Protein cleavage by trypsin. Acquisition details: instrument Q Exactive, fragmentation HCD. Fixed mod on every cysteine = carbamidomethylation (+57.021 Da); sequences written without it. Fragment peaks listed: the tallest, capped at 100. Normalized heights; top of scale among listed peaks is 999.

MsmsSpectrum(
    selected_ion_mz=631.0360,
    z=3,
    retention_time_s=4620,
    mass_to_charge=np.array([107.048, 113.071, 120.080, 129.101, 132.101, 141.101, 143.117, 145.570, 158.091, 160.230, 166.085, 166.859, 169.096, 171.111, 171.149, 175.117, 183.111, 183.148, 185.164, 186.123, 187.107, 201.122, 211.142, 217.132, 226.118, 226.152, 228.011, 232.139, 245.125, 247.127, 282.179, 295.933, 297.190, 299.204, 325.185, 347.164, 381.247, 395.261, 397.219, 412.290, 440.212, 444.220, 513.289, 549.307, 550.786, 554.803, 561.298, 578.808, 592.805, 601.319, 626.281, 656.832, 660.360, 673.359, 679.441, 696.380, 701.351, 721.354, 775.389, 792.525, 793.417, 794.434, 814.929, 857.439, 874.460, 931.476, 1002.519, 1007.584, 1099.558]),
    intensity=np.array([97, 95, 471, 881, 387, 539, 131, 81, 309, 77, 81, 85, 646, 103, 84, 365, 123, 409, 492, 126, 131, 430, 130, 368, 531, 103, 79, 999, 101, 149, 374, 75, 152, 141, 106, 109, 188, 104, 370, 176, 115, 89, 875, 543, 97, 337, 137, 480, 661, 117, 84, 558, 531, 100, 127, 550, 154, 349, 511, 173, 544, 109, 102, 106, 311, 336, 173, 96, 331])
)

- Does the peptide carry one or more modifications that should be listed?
  Nope.

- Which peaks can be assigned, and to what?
  m/z 141.101: b3-H2O 2+
m/z 143.117: a2
m/z 158.091: y1-NH3
m/z 171.111: b2
m/z 175.117: y1
m/z 226.118: internal PAG
m/z 232.139: y2
m/z 282.179: b3-NH3
m/z 299.204: b3
m/z 325.185: internal VPAG
m/z 347.164: y3
m/z 381.247: internal PIAV
m/z 395.261: b4-NH3
m/z 412.290: b4
m/z 440.212: internal PAGVD
m/z 561.298: y5
m/z 660.360: y6
m/z 775.389: y7
m/z 792.525: b8
m/z 857.439: y8-NH3
m/z 874.460: y8
m/z 931.476: y9
m/z 1002.519: y10
m/z 1099.558: y11

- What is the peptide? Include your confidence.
  1. IGKLPIAVPAGVDVTIDGR [99%]

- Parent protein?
  Large ribosomal subunit protein uL6 (rplF, P46786), residues 4 to 22.

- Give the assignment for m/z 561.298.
  mz=561.298; ion=y5; description=the last 5 residues (TIDGR), charge 1+